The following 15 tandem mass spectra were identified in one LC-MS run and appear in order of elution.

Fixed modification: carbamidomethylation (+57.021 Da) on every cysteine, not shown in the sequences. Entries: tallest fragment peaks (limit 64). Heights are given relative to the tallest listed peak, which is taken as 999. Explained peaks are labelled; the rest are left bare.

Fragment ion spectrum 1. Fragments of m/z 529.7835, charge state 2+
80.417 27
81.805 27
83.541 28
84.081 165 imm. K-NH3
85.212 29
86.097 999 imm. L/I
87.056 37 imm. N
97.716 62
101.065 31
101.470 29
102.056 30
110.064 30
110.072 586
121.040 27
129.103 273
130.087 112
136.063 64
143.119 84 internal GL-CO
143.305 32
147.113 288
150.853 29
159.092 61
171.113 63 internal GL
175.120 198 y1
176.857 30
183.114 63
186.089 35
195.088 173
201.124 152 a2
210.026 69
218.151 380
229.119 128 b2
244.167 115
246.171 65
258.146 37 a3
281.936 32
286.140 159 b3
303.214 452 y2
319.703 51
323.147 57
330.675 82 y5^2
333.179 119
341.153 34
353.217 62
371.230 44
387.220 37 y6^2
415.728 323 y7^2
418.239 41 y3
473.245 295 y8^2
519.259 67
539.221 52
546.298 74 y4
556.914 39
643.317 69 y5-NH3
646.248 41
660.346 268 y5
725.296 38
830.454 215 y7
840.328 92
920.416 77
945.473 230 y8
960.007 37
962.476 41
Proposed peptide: IDGLNQDKR (99%)
Mods: none
Calculated monoisotopic mass: 1057.5516 Da
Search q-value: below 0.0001
Measured neutral mass: 1057.552 Da

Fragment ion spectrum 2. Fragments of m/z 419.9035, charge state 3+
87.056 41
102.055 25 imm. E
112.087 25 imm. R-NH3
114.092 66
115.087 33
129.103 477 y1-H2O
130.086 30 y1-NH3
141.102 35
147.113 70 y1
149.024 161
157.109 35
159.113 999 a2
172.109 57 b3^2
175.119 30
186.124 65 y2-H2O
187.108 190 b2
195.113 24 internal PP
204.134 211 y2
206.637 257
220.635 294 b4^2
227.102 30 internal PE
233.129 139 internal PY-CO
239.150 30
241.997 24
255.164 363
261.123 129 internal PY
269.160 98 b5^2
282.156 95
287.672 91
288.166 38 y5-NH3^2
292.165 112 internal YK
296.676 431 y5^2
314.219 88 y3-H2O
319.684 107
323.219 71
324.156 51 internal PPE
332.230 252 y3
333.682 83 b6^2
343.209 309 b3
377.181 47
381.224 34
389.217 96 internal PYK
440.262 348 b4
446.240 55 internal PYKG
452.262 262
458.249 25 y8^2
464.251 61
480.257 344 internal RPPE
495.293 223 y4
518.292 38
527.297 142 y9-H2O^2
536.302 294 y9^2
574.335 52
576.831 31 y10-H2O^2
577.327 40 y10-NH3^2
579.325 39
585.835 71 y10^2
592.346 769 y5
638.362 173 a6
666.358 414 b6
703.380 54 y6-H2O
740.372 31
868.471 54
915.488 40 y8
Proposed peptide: SVRPPEPYKGK (99%)
Mods: none
Calculated monoisotopic mass: 1256.6877 Da
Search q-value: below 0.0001
Protein: Large ribosomal subunit protein uL6 (rplF, Q99S36)
Protein positions: 150-160
Measured neutral mass: 1256.689 Da

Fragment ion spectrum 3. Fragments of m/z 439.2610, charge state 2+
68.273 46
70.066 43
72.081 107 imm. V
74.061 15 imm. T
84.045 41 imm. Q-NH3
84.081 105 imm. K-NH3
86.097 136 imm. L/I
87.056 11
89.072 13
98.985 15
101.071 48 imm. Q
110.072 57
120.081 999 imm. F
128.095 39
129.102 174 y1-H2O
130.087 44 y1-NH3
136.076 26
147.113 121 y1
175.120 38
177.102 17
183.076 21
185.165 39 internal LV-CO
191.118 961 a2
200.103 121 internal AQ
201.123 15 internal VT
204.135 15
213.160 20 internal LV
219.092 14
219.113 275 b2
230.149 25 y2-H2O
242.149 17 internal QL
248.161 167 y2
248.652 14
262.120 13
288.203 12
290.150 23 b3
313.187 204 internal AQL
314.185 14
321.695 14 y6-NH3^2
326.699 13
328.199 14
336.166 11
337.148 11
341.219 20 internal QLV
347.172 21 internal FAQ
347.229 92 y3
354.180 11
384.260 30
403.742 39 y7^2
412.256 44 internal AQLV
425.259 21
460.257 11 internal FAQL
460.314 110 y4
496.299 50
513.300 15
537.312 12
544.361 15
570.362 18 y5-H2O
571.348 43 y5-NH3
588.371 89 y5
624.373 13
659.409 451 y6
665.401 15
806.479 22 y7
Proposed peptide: AFAQLVTK (99%)
Mods: none
Calculated monoisotopic mass: 876.5069 Da
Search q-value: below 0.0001
Protein: Large ribosomal subunit protein bL20 (rplT, P66107)
Protein positions: 105-112
Measured neutral mass: 876.507 Da

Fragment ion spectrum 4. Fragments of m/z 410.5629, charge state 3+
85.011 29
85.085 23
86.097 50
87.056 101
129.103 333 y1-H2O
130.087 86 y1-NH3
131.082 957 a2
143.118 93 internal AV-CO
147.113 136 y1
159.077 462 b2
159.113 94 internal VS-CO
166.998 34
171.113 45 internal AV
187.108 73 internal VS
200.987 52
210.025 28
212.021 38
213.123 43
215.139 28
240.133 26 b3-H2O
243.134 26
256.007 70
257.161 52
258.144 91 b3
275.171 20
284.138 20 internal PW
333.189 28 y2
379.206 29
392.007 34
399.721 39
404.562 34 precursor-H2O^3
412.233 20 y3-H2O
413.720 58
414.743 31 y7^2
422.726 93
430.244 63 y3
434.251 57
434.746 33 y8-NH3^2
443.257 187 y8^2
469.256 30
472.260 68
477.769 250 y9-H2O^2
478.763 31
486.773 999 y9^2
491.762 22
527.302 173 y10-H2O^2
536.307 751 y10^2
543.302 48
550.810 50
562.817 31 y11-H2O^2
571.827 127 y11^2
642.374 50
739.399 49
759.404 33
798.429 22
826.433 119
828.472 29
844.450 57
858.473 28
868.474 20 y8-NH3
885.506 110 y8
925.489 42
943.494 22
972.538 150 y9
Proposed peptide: SAVSGGGRKPWK (99%)
Mods: none
Calculated monoisotopic mass: 1228.6677 Da
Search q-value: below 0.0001
Protein: Large ribosomal subunit protein uL4 (rplD, P61058)
Protein positions: 55-66
Measured neutral mass: 1228.667 Da

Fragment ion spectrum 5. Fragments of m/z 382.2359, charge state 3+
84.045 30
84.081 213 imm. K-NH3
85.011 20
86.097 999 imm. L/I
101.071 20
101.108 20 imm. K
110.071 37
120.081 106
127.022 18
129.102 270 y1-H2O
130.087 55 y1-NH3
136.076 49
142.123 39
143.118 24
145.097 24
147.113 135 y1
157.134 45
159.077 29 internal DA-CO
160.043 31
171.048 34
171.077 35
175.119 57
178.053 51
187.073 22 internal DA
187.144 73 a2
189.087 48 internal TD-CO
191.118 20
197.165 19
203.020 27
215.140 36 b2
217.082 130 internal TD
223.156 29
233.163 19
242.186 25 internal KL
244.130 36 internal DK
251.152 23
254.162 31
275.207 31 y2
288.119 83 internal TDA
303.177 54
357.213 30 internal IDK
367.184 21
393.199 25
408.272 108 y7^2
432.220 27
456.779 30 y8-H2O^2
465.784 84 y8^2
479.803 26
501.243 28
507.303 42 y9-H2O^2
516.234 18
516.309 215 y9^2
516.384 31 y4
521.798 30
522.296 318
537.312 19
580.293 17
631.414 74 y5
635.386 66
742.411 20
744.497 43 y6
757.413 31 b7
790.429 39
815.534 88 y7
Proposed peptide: ITDAIDKLKK (99%)
Mods: none
Calculated monoisotopic mass: 1143.6863 Da
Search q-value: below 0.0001
Protein: UPF0337 protein SAV1625 (SAV1625, Q99TM4)
Protein positions: 51-60
Measured neutral mass: 1143.686 Da

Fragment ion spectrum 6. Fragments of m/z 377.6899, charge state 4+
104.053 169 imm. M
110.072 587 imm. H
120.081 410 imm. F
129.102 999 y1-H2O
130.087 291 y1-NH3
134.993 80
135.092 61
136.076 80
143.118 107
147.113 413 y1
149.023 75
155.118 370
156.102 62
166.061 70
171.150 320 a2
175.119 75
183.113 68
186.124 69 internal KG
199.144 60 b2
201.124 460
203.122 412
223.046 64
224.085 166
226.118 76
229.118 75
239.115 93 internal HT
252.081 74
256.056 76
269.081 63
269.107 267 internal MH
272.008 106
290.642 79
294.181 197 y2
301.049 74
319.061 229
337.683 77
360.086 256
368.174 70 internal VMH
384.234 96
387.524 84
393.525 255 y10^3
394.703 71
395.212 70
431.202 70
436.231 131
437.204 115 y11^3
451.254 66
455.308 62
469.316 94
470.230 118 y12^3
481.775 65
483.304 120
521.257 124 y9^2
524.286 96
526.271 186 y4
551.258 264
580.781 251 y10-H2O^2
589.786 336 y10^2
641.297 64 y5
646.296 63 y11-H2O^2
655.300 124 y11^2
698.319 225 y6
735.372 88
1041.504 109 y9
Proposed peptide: VVMHTNKGDMTFK (99%)
Mods: none
Calculated monoisotopic mass: 1506.7323 Da
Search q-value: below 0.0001
Protein: Putative peptidyl-prolyl cis-trans isomerase (SAV0954, Q99VD4)
Protein positions: 18-30
Measured neutral mass: 1506.730 Da

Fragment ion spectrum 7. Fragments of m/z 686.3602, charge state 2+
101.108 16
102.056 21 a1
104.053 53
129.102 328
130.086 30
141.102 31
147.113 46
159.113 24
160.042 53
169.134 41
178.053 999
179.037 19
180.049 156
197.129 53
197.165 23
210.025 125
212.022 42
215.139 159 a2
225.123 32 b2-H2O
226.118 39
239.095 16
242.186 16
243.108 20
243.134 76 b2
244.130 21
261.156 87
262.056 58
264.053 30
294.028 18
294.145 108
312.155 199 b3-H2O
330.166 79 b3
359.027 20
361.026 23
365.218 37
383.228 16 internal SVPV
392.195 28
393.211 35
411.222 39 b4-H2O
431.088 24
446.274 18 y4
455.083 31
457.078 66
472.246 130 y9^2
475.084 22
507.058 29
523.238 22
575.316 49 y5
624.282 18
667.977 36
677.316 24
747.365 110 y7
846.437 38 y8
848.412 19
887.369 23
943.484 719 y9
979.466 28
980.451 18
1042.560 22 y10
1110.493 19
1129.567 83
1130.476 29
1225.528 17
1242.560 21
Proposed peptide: EISVPVGDETLGR (99%)
Mods: none
Calculated monoisotopic mass: 1370.7042 Da
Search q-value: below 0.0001
Protein: ATP synthase subunit beta (atpD, P63679)
Protein positions: 79-91
Measured neutral mass: 1370.706 Da

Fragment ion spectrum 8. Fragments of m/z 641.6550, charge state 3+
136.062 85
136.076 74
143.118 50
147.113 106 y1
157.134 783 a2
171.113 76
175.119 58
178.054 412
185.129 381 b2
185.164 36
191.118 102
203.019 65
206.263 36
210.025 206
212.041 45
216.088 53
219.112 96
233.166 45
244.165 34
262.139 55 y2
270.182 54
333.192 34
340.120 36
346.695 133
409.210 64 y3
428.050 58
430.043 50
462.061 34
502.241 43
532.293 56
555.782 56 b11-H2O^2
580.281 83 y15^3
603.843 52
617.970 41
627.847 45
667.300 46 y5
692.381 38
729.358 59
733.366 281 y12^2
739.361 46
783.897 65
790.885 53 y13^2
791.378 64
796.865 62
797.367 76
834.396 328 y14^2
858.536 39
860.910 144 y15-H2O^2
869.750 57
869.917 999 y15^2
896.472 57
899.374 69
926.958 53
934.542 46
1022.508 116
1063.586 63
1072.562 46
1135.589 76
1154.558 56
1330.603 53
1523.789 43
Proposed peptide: ALASDLRADQSKEEFDK (99%)
Mods: none
Calculated monoisotopic mass: 1921.9381 Da
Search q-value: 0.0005
Protein: Fructose-bisphosphate aldolase class 1 (fda, P67472)
Protein positions: 263-279
Measured neutral mass: 1921.943 Da

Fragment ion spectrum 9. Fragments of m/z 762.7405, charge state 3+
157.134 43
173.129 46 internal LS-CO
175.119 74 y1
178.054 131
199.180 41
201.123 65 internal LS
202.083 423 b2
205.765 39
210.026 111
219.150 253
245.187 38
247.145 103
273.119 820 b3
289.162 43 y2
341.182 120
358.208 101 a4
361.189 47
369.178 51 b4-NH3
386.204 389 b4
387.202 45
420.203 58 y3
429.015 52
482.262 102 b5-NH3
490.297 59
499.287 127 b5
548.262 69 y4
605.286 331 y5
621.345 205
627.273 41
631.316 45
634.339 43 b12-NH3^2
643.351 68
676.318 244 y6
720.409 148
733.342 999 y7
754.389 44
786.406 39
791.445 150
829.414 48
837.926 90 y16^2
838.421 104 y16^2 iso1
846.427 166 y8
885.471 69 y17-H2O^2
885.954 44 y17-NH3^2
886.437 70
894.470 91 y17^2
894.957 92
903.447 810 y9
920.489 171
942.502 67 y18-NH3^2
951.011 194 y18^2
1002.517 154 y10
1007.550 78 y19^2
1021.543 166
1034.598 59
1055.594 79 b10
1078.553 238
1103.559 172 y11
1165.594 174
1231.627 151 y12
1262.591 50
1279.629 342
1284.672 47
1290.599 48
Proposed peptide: SNAIILSNNKQTVGIGAGQMNR (99%)
Mods: none
Calculated monoisotopic mass: 2285.1910 Da
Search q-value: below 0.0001
Protein: Bifunctional purine biosynthesis protein PurH (purH, P67543)
Protein positions: 395-416
Measured neutral mass: 2285.200 Da
Likely also present: FVNSGTEAVMTTIR, 2+, precursor 763.39. Ions: b2 247.15, b3 361.19, y4 490.30, y5 621.35, y6 720.41, y7 791.45, y8 920.49, y9 1021.54, y10 1078.55, y11 1165.59, y12 1279.63

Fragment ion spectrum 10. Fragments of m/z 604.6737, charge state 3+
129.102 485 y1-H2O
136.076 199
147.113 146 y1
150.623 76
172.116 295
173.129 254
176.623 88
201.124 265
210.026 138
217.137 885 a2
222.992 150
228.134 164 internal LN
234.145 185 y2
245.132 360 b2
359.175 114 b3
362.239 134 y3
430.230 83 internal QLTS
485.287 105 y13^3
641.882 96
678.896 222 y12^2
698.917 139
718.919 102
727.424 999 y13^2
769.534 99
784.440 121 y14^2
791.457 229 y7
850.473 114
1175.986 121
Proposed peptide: MLNPPLNQLTSQIKSK (90%)
Mods: none
Calculated monoisotopic mass: 1810.9975 Da
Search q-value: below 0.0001
Protein: DNA-directed RNA polymerase subunit omega (rpoZ, P66725)
Protein positions: 1-16
Measured neutral mass: 1810.999 Da

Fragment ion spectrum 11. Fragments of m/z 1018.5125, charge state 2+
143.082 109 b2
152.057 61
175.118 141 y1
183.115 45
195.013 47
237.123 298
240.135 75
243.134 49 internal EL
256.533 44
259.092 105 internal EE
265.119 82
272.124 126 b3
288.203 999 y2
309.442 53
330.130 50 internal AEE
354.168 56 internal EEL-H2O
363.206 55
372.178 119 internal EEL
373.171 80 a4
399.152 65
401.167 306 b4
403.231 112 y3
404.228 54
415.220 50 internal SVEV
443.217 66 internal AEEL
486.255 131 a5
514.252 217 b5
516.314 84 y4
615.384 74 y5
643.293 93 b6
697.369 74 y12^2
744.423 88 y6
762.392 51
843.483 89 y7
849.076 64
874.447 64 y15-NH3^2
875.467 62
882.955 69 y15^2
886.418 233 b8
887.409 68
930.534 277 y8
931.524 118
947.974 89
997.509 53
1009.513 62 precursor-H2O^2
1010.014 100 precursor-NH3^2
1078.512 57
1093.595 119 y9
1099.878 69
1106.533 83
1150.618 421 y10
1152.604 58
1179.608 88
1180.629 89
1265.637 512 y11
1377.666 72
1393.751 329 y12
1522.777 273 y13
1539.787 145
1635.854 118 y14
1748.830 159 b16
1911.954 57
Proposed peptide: AAEELEKDGYSVEVIDLR (99%)
Mods: none
Calculated monoisotopic mass: 2035.0110 Da
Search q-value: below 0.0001
Measured neutral mass: 2035.010 Da

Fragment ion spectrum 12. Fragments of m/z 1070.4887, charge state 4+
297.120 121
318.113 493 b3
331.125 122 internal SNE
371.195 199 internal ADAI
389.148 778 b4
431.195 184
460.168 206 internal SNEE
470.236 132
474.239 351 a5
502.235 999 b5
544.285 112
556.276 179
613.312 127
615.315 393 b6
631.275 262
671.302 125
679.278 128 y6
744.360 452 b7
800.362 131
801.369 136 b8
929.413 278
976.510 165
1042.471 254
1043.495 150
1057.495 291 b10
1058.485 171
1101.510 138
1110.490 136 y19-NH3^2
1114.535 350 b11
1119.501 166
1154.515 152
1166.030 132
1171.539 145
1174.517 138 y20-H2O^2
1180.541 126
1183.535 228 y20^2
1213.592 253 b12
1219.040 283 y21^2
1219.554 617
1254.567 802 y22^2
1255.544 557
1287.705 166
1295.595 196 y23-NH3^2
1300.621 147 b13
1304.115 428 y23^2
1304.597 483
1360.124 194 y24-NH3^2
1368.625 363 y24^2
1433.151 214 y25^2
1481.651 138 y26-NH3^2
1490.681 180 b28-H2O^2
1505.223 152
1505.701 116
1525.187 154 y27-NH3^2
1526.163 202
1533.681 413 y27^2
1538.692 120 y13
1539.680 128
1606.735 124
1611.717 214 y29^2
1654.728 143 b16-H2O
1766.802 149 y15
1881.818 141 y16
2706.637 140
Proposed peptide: MADAILEGQQGVSNEEVAAEQNIDLDEKEKSEETEATEE (99%)
Mods: none
Calculated monoisotopic mass: 4277.9129 Da
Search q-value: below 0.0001
Protein: Small ribosomal subunit protein uS2 (rpsB, P66543)
Protein positions: 217-255
Measured neutral mass: 4277.926 Da

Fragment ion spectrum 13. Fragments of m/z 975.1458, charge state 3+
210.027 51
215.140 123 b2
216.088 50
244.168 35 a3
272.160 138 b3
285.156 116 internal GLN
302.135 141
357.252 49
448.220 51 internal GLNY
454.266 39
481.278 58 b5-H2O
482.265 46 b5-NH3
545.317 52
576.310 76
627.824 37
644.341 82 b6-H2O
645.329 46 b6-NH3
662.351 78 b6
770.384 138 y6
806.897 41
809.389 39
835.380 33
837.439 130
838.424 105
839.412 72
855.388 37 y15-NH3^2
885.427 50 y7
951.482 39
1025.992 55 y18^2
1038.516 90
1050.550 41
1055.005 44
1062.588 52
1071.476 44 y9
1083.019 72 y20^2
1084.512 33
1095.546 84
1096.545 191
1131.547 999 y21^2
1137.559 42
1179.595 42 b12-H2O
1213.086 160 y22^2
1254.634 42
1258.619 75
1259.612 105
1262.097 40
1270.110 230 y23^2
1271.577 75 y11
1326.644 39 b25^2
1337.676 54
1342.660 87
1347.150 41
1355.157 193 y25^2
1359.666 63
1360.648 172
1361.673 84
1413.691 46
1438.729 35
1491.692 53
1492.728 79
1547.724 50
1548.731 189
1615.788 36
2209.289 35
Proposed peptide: TIGLNYPGGPQVDRLAAEGEDTYSFPR (90%)
Mods: none
Calculated monoisotopic mass: 2922.4148 Da
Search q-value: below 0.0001
Protein: tRNA N6-adenosine threonylcarbamoyltransferase (tsaD, Q99SK3)
Protein positions: 175-201
Measured neutral mass: 2922.416 Da

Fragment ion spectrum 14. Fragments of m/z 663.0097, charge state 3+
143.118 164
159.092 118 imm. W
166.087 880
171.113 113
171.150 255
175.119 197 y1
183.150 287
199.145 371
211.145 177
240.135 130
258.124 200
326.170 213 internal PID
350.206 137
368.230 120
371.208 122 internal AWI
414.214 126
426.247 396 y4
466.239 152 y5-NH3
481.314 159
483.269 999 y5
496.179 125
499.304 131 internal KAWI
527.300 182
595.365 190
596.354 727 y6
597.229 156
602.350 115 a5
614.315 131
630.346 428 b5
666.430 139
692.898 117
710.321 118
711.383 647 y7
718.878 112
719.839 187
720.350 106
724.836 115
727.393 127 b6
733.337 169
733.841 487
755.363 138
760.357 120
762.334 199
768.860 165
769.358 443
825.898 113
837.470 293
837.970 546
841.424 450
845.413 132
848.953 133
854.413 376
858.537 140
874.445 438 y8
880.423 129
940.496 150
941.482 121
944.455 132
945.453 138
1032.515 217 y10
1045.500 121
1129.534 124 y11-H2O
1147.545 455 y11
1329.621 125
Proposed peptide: MKAWIPIDGTYDLGPGPR (99%)
Mods: none
Calculated monoisotopic mass: 1986.0033 Da
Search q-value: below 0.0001
Measured neutral mass: 1986.007 Da
Likely also present: KPAALNMDVTDDGHAIGLF, 3+, precursor 662.33. Ions: y1 166.09, b4 368.23, b5 481.31, b8 841.42, b9 940.50, y9 944.46, y10 1045.50

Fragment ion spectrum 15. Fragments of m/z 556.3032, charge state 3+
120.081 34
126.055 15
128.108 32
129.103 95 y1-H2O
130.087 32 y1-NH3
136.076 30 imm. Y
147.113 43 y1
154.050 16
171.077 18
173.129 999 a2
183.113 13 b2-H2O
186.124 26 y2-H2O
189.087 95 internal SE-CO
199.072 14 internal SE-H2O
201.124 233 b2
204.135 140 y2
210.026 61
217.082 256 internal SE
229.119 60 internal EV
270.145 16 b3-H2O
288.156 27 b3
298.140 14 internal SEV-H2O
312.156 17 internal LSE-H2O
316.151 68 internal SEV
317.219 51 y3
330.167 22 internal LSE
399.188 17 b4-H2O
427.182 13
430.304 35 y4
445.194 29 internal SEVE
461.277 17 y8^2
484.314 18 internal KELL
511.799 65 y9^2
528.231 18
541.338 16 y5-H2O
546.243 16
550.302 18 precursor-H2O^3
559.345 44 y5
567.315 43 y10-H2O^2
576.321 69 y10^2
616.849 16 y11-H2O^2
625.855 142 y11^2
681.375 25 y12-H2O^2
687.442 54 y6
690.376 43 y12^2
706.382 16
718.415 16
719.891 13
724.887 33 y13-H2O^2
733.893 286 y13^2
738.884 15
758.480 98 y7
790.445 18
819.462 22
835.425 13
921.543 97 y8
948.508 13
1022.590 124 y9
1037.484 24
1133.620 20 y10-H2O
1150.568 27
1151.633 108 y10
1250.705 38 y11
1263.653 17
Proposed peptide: SLSEVETYAKELLGK (99%)
Mods: none
Calculated monoisotopic mass: 1665.8825 Da
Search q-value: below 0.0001
Protein: Succinate--CoA ligase [ADP-forming] subunit beta (sucC, P66871)
Protein positions: 65-79
Measured neutral mass: 1665.888 Da

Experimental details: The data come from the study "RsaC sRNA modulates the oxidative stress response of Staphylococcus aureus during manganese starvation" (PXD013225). The sample analysed here came from Staphylococcus aureus. The study examines how the atypical small RNA RsaC of Staphylococcus aureus controls the oxidative stress response, manganese import and nutritional immunity. Label-free proteomics compared cytoplasmic proteins of tested strains grown for 6 h in BHI or in manganese-depleted (chelex-treated) BHI with or without added MnCl2. Recorded for this sample: material: cytoplasmic proteins; method: label-free nanoLC-MS/MS. For digestion, trypsin was used.